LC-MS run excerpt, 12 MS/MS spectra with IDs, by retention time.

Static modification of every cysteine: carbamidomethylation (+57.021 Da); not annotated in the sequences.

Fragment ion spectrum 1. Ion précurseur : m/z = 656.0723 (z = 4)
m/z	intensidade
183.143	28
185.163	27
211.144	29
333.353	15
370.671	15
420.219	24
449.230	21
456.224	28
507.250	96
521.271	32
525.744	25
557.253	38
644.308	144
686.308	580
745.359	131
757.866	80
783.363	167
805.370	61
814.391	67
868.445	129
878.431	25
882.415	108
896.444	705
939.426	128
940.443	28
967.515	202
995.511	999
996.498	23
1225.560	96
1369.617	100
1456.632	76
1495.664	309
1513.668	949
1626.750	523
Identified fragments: 420.22 (y4), 507.25 (y5 +S), 644.31 (y6 +H), 745.36 (y7 +T), 882.42 (y8 +H), 1225.56 (y12), 1369.62 (y14 +GS), 1513.67 (y16 +GS), 1626.75 (y17 +I), 686.31 (b6), 783.36 (b7 +P), 896.44 (b8 +L), 995.51 (b9 +V), 1495.66 (y16-H2O), 805.37 (y17-NH3 2+), 878.43 (b8-H2O), 868.45 (a8), 967.52 (a9), 211.14 (internal PL)
Peptide matches:
1) RPSDTEPLVIGSGSGTQGHTHSSSAR | secure
Mass error: +0.4 ppm
Precursor neutral mass: 2620.260 Da

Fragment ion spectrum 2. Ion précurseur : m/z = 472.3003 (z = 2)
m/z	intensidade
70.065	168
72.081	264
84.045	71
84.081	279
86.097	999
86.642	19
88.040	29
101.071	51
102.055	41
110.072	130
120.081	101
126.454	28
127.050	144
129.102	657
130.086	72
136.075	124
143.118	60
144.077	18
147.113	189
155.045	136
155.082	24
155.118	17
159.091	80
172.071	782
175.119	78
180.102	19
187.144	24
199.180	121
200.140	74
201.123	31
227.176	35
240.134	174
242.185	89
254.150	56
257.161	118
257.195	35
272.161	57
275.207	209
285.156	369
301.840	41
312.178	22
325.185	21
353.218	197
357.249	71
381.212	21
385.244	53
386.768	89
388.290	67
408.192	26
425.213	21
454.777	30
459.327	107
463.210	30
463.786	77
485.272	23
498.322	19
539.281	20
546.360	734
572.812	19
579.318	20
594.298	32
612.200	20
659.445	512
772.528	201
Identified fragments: 147.11 (y1 +K), 275.21 (y2 +K), 388.29 (y3 +I), 459.33 (y4 +A), 546.36 (y5 +S), 659.45 (y6 +L), 772.53 (y7 +L), 386.77 (y7 2+), 172.07 (b2 +GN), 285.16 (b3 +L), 485.27 (b5 +LS), 129.10 (y1-H2O), 130.09 (y1-NH3), 257.20 (y2-H2O), 155.05 (b2-NH3), 381.21 (b4-NH3), 539.28 (b6-NH3), 144.08 (a2), 257.16 (a3), 463.79 (precursor-NH3 2+), 199.18 (internal LL-CO), 201.12 (internal LS), 227.18 (internal LL), 242.19 (internal IK), 254.15 (internal LSA-H2O), 272.16 (internal LSA), 385.24 (internal LLSA), 84.08 (K-NH3 immonium), 86.10 (L/I immonium)
Peptide matches:
1) GNLLSAIKK | secure
Mass error: -0.2 ppm
Precursor neutral mass: 942.586 Da

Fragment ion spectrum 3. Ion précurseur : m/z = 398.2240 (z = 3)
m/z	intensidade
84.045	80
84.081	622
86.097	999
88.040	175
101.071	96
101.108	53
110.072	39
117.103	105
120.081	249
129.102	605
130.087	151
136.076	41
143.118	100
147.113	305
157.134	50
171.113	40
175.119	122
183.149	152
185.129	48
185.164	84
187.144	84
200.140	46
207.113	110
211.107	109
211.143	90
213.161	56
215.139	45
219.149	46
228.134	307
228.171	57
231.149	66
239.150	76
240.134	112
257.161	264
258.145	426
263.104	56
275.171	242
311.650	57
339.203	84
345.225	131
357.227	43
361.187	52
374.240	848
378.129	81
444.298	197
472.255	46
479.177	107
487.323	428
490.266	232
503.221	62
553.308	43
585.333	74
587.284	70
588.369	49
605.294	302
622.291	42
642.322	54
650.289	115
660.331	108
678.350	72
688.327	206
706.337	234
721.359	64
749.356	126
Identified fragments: 147.11 (y1 +K), 275.17 (y2 +Q), 374.24 (y3 +V), 487.32 (y4 +L), 588.37 (y5 +T), 228.17 (b2 +KV), 490.27 (b4 +FD), 605.29 (b5 +D), 706.34 (b6 +T), 129.10 (y1-H2O), 130.09 (y1-NH3), 257.16 (y2-H2O), 258.15 (y2-NH3), 211.14 (b2-NH3), 357.23 (b3-H2O), 472.26 (b4-H2O), 587.28 (b5-H2O), 688.33 (b6-H2O), 101.11 (a1), 678.35 (a6), 185.16 (internal LV-CO), 187.14 (internal TL-CO), 200.14 (internal VQ-CO), 213.16 (internal LV), 215.14 (internal TL), 228.13 (internal VQ), 263.10 (internal FD), 378.13 (internal FDD), 479.18 (internal FDDT), 84.05 (Q-NH3 immonium), 84.08 (K-NH3 immonium), 86.10 (L/I immonium), 88.04 (D immonium), 101.07 (Q immonium), 120.08 (F immonium)
Peptide matches:
1) KVFDDTLVQK | secure
Mass error: +0.2 ppm
Precursor neutral mass: 1191.650 Da

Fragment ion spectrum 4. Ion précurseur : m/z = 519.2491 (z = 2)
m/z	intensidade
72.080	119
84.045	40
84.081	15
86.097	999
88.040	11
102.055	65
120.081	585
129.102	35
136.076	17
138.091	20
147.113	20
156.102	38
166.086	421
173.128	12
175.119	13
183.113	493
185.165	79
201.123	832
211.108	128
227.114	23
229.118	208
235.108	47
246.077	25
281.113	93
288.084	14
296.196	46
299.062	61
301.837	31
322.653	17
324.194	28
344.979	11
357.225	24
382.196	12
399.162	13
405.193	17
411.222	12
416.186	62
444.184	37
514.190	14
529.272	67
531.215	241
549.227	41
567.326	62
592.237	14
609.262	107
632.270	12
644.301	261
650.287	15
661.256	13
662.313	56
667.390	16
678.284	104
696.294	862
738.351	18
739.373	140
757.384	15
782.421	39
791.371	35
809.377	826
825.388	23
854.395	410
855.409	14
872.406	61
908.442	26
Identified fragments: 166.09 (y1 +F), 281.11 (y2 +D), 609.26 (y5 +RGD), 696.29 (y6 +S), 809.38 (y7 +I), 405.19 (y7 2+), 908.44 (y8 +V), 229.12 (b2 +EV), 757.38 (b7), 872.41 (b8 +D), 592.24 (y5-NH3), 678.28 (y6-H2O), 791.37 (y7-H2O), 211.11 (b2-H2O), 324.19 (b3-H2O), 411.22 (b4-H2O), 567.33 (b5-H2O), 739.37 (b7-H2O), 854.40 (b8-H2O), 102.06 (a1), 201.12 (a2), 288.08 (internal GDD), 357.23 (internal ISR), 416.19 (internal SRGD), 444.18 (internal RGDD), 72.08 (V immonium), 84.05 (E-H2O immonium), 86.10 (L/I immonium), 88.04 (D immonium), 120.08 (F immonium)
Peptide matches:
1) EVISRGDDF | secure
Mass error: +1.1 ppm
Precursor neutral mass: 1036.484 Da

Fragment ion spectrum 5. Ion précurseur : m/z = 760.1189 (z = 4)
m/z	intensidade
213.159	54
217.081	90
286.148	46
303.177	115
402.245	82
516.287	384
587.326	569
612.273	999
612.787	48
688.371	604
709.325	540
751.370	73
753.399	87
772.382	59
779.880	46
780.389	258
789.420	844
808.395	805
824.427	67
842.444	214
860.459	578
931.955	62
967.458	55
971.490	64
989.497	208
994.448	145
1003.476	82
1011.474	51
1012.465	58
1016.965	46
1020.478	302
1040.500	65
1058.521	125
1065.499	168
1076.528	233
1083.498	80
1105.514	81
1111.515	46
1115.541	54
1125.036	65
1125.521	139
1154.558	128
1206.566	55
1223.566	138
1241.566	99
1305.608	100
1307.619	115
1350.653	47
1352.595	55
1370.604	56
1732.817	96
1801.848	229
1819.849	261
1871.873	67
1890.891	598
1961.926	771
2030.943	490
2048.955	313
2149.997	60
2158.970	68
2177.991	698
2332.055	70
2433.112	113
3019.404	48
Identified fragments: 303.18 (y2 +QR), 402.25 (y3 +V), 516.29 (y4 +N), 587.33 (y5 +A), 688.37 (y6 +T), 789.42 (y7 +T), 860.46 (y8 +A), 989.50 (y9 +E), 1076.53 (y10 +S), 1115.54 (y22 2+), 612.27 (b5), 709.33 (b6 +P), 808.40 (b7 +V), 1020.48 (b9 +PD), 1305.61 (b11 +ER), 779.88 (b14 2+ +PGV), 1732.82 (b16 +SS), 1819.85 (b17 +S), 1890.89 (b18 +A), 1961.93 (b19 +A), 2048.96 (b20 +S), 2177.99 (b21 +E), 1125.04 (b22 2+ +A), 286.15 (y2-NH3), 842.44 (y8-H2O), 971.49 (y9-H2O), 1058.52 (y10-H2O), 1801.85 (b17-H2O), 2030.94 (b20-H2O), 2332.06 (b23-H2O), 2433.11 (b24-H2O), 2150.00 (a21), 217.08 (internal SE)
Peptide matches:
1) NREPDPVPDERPGVSSSAASEATTANVQR | secure
Mass error: -1.0 ppm
Precursor neutral mass: 3036.446 Da

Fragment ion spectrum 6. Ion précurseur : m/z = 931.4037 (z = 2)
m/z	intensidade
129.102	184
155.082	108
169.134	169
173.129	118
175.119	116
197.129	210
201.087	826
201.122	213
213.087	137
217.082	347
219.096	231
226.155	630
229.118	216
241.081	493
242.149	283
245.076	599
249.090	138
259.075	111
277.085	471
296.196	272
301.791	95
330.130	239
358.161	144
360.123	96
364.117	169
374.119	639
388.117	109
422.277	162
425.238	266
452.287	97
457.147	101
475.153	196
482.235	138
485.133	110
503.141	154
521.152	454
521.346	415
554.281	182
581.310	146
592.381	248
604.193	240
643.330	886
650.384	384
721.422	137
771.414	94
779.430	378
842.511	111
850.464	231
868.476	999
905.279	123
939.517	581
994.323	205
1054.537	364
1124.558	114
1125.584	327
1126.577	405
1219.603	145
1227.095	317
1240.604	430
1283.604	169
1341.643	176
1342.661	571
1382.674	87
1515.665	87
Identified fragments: 219.10 (y2 +EA), 643.33 (y6), 771.41 (y7 +K), 868.48 (y8 +P), 939.52 (y9 +A), 1054.54 (y10 +D), 1125.58 (y11 +A), 1240.60 (y12 +D), 1341.64 (y13 +T), 245.08 (b2 +DE), 374.12 (b3 +E), 521.15 (b4 +M(+15.99)), 994.32 (b9), 201.09 (y2-H2O), 330.13 (y3-H2O), 850.46 (y8-H2O), 554.28 (y11-H2O 2+), 503.14 (b4-H2O), 604.19 (b5-H2O), 905.28 (b8-H2O), 217.08 (a2), 169.13 (internal PV-CO), 197.13 (internal PV), 201.12 (internal VE-CO), 226.16 (internal PK), 229.12 (internal VE), 249.09 (internal M(+15.99)T), 259.08 (internal EM(+15.99)-H2O), 277.09 (internal EM(+15.99)), 296.20 (internal PVV), 358.16 (internal VEE), 364.12 (internal M(+15.99)TD), 422.28 (internal PKPV), 425.24 (internal PVVE), 521.35 (internal PKPVV), 650.38 (internal PKPVVE)
Peptide matches:
1) DEEM(+15.99)TDADAPKPVVEEA | secure
Mass error: -0.4 ppm
Precursor neutral mass: 1860.793 Da

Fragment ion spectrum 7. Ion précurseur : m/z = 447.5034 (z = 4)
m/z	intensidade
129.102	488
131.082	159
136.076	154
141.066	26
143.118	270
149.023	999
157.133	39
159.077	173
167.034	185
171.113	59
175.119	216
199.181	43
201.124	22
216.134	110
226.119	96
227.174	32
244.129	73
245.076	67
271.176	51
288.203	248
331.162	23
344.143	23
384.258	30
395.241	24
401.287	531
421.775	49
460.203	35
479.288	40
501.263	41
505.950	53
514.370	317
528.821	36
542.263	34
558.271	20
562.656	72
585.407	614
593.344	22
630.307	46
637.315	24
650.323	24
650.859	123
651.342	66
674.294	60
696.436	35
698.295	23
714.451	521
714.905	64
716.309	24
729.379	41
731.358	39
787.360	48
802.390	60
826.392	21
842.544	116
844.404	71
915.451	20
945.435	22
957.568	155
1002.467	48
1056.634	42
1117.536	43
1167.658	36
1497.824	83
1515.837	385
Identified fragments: 175.12 (y1 +R), 288.20 (y2 +L), 401.29 (y3 +L), 514.37 (y4 +I), 585.41 (y5 +A), 714.45 (y6 +E), 842.54 (y7 +K), 421.78 (y7 2+), 957.57 (y8 +D), 479.29 (y8 2+), 1056.63 (y9 +V), 528.82 (y9 2+), 593.34 (y10 2+ +E), 650.86 (y11 2+ +D), 714.91 (y12 2+ +K), 1515.84 (y13 +S), 505.95 (y13 3+), 562.66 (y15 3+ +GL), 159.08 (b2 +TG), 731.36 (b7), 637.32 (b12 2+), 271.18 (y2-NH3), 384.26 (y3-NH3), 696.44 (y6-H2O), 1497.82 (y13-H2O), 141.07 (b2-H2O), 131.08 (a2), 143.12 (internal GL-CO), 171.11 (internal GL), 199.18 (internal IL-CO), 201.12 (internal LS), 216.13 (internal SK), 227.17 (internal IL), 244.13 (internal KD), 245.08 (internal DE), 331.16 (internal SKD), 344.14 (internal DEV), 460.20 (internal SKDE)
Peptide matches:
1) TGLSKDEVDKEAILLR | secure
Mass error: +0.5 ppm
Precursor neutral mass: 1785.984 Da

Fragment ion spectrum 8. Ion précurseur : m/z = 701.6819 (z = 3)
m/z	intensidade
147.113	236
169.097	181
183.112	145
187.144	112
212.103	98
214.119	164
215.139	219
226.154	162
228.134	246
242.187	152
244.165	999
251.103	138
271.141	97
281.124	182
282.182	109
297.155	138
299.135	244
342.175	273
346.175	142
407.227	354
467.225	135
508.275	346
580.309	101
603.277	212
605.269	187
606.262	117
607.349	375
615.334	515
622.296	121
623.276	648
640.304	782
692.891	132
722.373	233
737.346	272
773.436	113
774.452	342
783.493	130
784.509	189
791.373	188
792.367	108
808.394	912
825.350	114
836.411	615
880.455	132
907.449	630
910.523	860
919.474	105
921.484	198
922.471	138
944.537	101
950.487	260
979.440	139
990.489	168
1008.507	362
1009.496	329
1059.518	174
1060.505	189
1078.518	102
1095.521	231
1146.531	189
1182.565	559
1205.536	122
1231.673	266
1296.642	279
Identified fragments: 147.11 (y1 +K), 244.17 (y2 +P), 407.23 (y3 +Y), 508.28 (y4 +T), 607.35 (y5 +V), 722.37 (y6 +D), 836.41 (y7 +N), 907.45 (y8 +A), 1182.57 (y11 +SST), 228.13 (b3 +AGV), 342.18 (b4 +N), 640.30 (b7 +PSN), 808.39 (b9 +PA), 921.48 (b10 +L), 1008.51 (b11 +S), 226.15 (y2-H2O), 622.30 (b7-H2O), 623.28 (b7-NH3), 791.37 (b9-NH3), 990.49 (b11-H2O), 1078.52 (b12-NH3), 169.10 (internal PA), 212.10 (internal NP), 214.12 (internal VN), 271.14 (internal GVN), 281.12 (internal NPS-H2O), 282.18 (internal PAL), 299.14 (internal NPS), 467.23 (internal PSNPA), 580.31 (internal PSNPAL)
Peptide matches:
1) AGVNPSNPALSSTANDVTYPK | secure
Mass error: -2.0 ppm
Precursor neutral mass: 2102.024 Da

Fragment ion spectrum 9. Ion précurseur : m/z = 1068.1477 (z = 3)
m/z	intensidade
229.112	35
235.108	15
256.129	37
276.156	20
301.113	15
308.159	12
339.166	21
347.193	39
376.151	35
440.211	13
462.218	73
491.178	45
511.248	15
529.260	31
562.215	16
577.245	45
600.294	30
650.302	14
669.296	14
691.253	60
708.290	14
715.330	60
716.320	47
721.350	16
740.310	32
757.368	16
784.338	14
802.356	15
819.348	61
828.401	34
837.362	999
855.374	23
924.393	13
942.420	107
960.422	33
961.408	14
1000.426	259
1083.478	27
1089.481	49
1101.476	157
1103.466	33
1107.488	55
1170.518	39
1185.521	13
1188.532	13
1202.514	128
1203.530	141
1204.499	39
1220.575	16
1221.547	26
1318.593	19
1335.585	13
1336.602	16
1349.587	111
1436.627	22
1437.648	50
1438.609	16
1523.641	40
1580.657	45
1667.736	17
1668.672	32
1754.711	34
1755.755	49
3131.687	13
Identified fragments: 276.16 (y2 +EK), 347.19 (y3 +A), 462.22 (y4 +D), 577.25 (y5 +D), 740.31 (y6 +Y), 837.36 (y7 +P), 1000.43 (y8 +Y), 1101.48 (y9 +T), 1202.51 (y10 +T), 1349.59 (y11 +F), 1436.63 (y12 +S), 1523.64 (y13 +S), 1580.66 (y14 +G), 1667.74 (y15 +S), 1754.71 (y16 +S), 757.37 (b8), 828.40 (b9 +A), 1188.53 (b13), 1335.59 (b14 +F), 819.35 (y7-H2O), 308.16 (b3-H2O), 1083.48 (b12-H2O), 1170.52 (b13-H2O), 235.11 (internal SF), 256.13 (internal PAS), 376.15 (internal PYD), 491.18 (internal PYDD), 529.26 (internal PASTTA), 562.22 (internal PYDDA), 691.25 (internal PYDDAE)
Peptide matches:
1) EVPASTTAADSASFISSGSSFTTYPYDDAEK | secure
Mass error: +2.0 ppm
Precursor neutral mass: 3201.421 Da

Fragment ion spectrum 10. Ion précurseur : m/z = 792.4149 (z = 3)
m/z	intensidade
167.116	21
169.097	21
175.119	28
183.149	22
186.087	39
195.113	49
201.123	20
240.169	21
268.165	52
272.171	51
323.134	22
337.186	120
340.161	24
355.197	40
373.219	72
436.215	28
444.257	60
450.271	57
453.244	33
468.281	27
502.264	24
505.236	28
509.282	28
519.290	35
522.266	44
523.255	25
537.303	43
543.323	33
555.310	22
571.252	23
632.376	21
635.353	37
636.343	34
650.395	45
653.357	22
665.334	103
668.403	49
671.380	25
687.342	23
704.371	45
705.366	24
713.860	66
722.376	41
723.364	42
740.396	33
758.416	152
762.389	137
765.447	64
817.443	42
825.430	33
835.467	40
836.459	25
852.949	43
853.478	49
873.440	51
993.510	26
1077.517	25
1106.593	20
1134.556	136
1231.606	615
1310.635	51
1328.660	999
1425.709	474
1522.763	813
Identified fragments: 175.12 (y1 +R), 272.17 (y2 +P), 373.22 (y3 +T), 444.26 (y4 +A), 543.32 (y5 +V), 671.38 (y6 +Q), 758.42 (y7 +S), 873.44 (y8 +D), 1134.56 (y11 +GGF), 1231.61 (y12 +P), 1328.66 (y13 +P), 1425.71 (y14 +P), 1522.76 (y15 +P), 186.09 (b2 +AN), 340.16 (b4 +PG), 453.24 (b5 +L), 653.36 (b7 +SI), 740.40 (b8 +S), 853.48 (b9 +I), 323.13 (b4-NH3), 436.22 (b5-NH3), 522.27 (b6-H2O), 523.26 (b6-NH3), 635.35 (b7-H2O), 722.38 (b8-H2O), 723.36 (b8-NH3), 835.47 (b9-H2O), 167.12 (internal PP-CO), 195.11 (internal PP), 201.12 (internal LS), 268.17 (internal PGL), 355.20 (internal PGLS), 468.28 (internal PGLSI), 555.31 (internal PGLSIS), 571.25 (internal PPGGFD)
Peptide matches:
1) ANPGLSISIPPPPGGFDSQVATPR | secure
Mass error: -2.2 ppm
Precursor neutral mass: 2374.223 Da

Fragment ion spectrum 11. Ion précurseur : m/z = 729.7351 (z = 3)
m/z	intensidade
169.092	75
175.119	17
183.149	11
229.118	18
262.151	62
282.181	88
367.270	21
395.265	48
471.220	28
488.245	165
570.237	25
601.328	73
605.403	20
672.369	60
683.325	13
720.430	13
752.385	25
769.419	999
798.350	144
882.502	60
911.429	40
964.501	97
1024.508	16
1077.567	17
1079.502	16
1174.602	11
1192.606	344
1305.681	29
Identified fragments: 175.12 (y1 +R), 262.15 (y2 +S), 488.25 (y4 +PE), 601.33 (y5 +L), 672.37 (y6 +A), 769.42 (y7 +P), 882.50 (y8 +L), 282.18 (b3 +LPA), 395.27 (b4 +L), 605.40 (b6 +PI), 720.43 (b7 +D), 964.50 (b9 +ED), 1077.57 (b10 +L), 1192.61 (b11 +D), 1305.68 (b12 +I), 471.22 (y4-NH3), 752.39 (y7-NH3), 1174.60 (b11-H2O), 183.15 (a2), 367.27 (a4), 229.12 (internal ID), 570.24 (internal PIDED), 683.33 (internal PIDEDL)
Peptide matches:
1) LPALPIDEDLDILPALPESR | secure
Mass error: +0.0 ppm
Precursor neutral mass: 2186.183 Da

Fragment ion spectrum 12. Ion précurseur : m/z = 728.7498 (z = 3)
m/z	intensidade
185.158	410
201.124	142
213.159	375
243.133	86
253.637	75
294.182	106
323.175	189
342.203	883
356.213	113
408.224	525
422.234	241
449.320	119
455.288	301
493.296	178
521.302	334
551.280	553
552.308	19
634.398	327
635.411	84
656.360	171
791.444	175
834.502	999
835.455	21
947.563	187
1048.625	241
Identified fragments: 294.18 (y2 +FK), 408.22 (y3 +N), 521.30 (y4 +I), 634.40 (y5 +L), 834.50 (y7 +SL), 1048.63 (y9 +TL), 213.16 (b2 +VI), 342.20 (b3 +E), 455.29 (b4 +L), 791.44 (y14-NH3 2+), 201.12 (internal LS), 243.13 (internal IE), 551.28 (internal PPQVE)
Peptide matches:
1) VIELMPPQVETLSLLINFK | secure
Mass error: +0.0 ppm
Precursor neutral mass: 2183.228 Da

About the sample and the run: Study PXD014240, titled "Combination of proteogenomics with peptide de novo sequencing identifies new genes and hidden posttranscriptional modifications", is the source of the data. The sample derives from Sordaria macrospora. Recorded for this sample: strain: R19027 (wild type); genotype: wild type; genome: PRJNA391581; material: mycelium; time: 7 days; medium: BMM liquid medium; method: trypsin digestion, pH 8. For digestion, trypsin was used.